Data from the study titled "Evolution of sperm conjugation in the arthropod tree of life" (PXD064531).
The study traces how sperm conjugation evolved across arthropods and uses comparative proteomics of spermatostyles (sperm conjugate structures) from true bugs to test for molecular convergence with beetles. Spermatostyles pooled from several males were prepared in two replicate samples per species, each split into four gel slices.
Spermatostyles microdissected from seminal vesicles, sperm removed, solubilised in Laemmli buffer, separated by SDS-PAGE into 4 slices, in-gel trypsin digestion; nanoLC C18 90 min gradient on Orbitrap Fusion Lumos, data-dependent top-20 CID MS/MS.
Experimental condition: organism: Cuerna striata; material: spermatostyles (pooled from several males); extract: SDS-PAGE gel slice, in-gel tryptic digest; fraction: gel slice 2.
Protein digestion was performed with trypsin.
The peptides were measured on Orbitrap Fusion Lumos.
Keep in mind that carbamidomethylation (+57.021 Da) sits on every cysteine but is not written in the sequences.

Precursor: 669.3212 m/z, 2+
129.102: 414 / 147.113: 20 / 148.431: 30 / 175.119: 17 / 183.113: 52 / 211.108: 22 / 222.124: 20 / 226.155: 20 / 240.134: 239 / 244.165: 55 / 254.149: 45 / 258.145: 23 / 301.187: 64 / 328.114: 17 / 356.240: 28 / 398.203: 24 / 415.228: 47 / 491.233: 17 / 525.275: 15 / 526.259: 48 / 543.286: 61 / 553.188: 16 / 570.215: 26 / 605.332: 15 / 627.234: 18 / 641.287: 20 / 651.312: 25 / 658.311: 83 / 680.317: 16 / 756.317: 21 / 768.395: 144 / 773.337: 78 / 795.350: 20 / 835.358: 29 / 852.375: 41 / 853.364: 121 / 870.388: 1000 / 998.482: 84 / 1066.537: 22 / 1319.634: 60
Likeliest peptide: [Gln->pyro-Glu]-QVEKPDDQNGPK - 0.99
PTMs: cyclisation to pyroglutamate on the N-terminus
Intensity explained: 85%
Bonds covered: 10 of 11
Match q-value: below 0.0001
Measured neutral mass: 1336.628 Da
Residues the ladder does not order: Q1-V2
Peak assignments: 129.10: y1-H2O; 147.11: y1; 183.11: a2; 211.11: b2; 226.16: y2-H2O; 240.13: internal EK-H2O; 244.17: y2; 258.15: internal EK; 301.19: y3; 328.11: internal PDD; 398.20: y4-NH3; 415.23: y4; 491.23: y9-NH3(2+); 526.26: y5-NH3; 543.29: y5; 570.22: internal PDDQN; 627.23: internal PDDQNG; 641.29: y6-NH3; 658.31: y6; 680.32: b6; 756.32: y7-NH3; 773.34: y7; 795.35: b7; 852.38: y8-H2O; 853.36: y8-NH3; 870.39: y8; 998.48: y9